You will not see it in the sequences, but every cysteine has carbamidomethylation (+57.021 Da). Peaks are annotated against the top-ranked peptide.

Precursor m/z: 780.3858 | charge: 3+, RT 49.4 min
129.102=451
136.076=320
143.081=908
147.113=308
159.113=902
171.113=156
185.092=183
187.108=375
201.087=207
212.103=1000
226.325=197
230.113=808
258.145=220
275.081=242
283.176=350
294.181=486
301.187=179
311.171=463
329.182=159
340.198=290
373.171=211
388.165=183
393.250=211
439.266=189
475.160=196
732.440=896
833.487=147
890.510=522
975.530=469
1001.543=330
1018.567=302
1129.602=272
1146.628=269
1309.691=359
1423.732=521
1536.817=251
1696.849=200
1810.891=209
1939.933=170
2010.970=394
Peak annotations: 147.113 y1 +K; 294.181 y2 +F; 393.250 y3 +V; 732.440 y6 +PNK; 833.487 y7 +T; 890.510 y8 +G; 1018.567 y9 +Q; 1146.628 y10 +Q; 1309.691 y11 +Y; 1423.732 y12 +N; 1536.817 y13 +I; 1696.849 y14 +C; 1810.891 y15 +N; 1939.933 y16 +E; 2010.970 y17 +A; 143.081 b2 +AA; 230.113 b3 +S; 329.182 b4 +V; 129.102 y1-H2O; 1001.543 y9-NH3; 1129.602 y10-NH3; 212.103 b3-H2O; 311.171 b4-H2O; 301.187 a4; 159.113 internal-SV-CO; 171.113 internal-VA; 187.108 internal-SV; 201.087 internal-AE; 258.145 internal-ASV; 275.081 internal-NC; 340.198 internal-PNK; 388.165 internal-NCI; 439.266 internal-PNKV; 475.160 internal-AENC; 136.076 imm(Y)
Leading candidate: AASVAENCINYQQGTPNKVFK, 0.99
Mods: only the fixed ones
Calculated monoisotopic mass: 2338.1376 Da
Share of listed intensity explained: 90%
Cleavages seen: 17 of 20
Source protein: Latexin (Lxn, Q64361)
Residues: 14-34
Observed mass: 2338.136 Da

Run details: Origin (species): Rattus norvegicus. The sample: strain: Brown Norway; material: visual cortex. Proteolysis: trypsin. Mass spectrometer: Orbitrap Exploris 480.